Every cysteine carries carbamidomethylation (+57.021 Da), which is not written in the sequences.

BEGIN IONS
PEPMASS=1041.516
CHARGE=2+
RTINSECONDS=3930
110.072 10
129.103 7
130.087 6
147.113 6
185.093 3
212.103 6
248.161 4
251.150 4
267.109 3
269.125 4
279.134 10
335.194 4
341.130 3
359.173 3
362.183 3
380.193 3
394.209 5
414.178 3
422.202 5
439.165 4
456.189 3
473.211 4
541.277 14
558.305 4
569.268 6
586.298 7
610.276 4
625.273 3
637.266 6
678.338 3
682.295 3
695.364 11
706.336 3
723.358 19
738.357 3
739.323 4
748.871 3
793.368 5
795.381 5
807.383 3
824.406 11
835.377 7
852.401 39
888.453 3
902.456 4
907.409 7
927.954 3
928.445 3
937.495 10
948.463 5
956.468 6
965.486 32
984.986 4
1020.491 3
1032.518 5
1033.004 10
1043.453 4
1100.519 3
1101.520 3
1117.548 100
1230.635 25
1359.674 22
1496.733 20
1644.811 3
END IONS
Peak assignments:
* 110.072 = imm. H
* 212.103 = internal PN
* 267.109 = internal HE
* 269.125 = internal GPN
* 279.134 = y2
* 359.173 = internal PNF
* 362.183 = internal HEI-H2O
* 380.193 = internal HEI
* 414.178 = internal FHE
* 422.202 = b5-NH3
* 439.165 = y3
* 456.189 = internal PTCP
* 558.305 = a6
* 569.268 = b6-NH3
* 586.298 = b6
* 625.273 = internal PNFHE
* 637.266 = y5
* 695.364 = a7
* 706.336 = b7-NH3
* 723.358 = b7
* 738.357 = internal PNFHEI
* 748.871 = y12^2+
* 793.368 = y6
* 824.406 = a8
* 835.377 = b8-NH3
* 852.401 = b8
* 902.456 = b16^2+
* 907.409 = y7
* 927.954 = y15^2+
* 937.495 = a9
* 948.463 = b9-NH3
* 956.468 = y16^2+
* 965.486 = b9
* 1020.491 = y8
* 1032.518 = precursor-H2O^2+
* 1033.004 = precursor-NH3^2+
* 1100.519 = y9-NH3
* 1101.520 = y9-NH3 isotope
* 1117.548 = y9
* 1230.635 = y10
* 1359.674 = y11
* 1496.733 = y12
Possible identities: {"LGGPNFHEIPINRPTCPY": "99%"}
Elemental formula: C94H140N26O26S | Calculated monoisotopic mass: 2081.0153 Da | Explained intensity: 82% | Bonds covered: 12 of 17 | Neutral mass: 2081.017 Da | Specificity: one end was not made by the enzyme | Order not fixed by the main ion series: L1-G2, P4-F6, P14-T15, P17-Y18

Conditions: Protein digestion was performed with trypsin. The measurements used Q Exactive HF as the mass spectrometer and HCD for fragmentation.